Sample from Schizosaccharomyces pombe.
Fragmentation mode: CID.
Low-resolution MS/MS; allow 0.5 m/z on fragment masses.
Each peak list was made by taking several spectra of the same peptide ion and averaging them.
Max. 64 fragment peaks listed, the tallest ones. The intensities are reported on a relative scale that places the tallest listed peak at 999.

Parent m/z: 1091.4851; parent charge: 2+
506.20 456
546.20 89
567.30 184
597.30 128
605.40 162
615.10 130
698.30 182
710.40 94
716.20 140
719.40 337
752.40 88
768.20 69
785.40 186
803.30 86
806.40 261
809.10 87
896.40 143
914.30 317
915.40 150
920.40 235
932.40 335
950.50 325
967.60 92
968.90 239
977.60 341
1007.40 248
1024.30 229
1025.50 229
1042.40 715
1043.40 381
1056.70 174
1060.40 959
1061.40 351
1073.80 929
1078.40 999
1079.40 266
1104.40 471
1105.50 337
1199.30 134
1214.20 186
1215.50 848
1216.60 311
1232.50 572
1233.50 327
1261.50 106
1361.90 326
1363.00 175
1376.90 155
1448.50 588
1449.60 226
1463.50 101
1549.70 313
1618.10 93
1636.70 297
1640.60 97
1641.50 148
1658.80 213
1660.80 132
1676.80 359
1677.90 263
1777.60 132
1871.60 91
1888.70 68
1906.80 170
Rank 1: VETSESTSEQPSNSNVTEEK
Certainty: 0.99
PTMs: none
Monoisotopic mass: 2180.9557 Da
Protein: SWI/SNF and RSC complexes subunit arp9 (arp9, Q9UTQ7)
Residues: 70-89
Protein's organism: Schizosaccharomyces pombe
Ion assignments: 506.20 (y4); 605.40 (y5); 719.40 (y6); 806.40 (y7); 920.40 (y8); 1007.40 (y9); 1104.40 (y10); 1232.50 (y11); 1361.90 (y12); 1448.50 (y13); 1549.70 (y14); 1636.70 (y15); 977.60 (y18(2+)); 1042.40 (y19(2+)); 546.20 (b5); 950.50 (b9); 1078.40 (b10); 1463.50 (b14); 1676.80 (b16); 1777.60 (b17); 1906.80 (b18); 615.10 (b6-18); 716.20 (b7-18); 803.30 (b8-18); 932.40 (b9-18); 1060.40 (b10-18); 1658.80 (b16-18); 1888.70 (b18-18); 1061.40 (b10-18 isotope); 1079.40 (b10 isotope); 1105.50 (y10 isotope); 1233.50 (y11 isotope); 1363.00 (y12 isotope); 1449.60 (y13 isotope); 1677.90 (b16 isotope)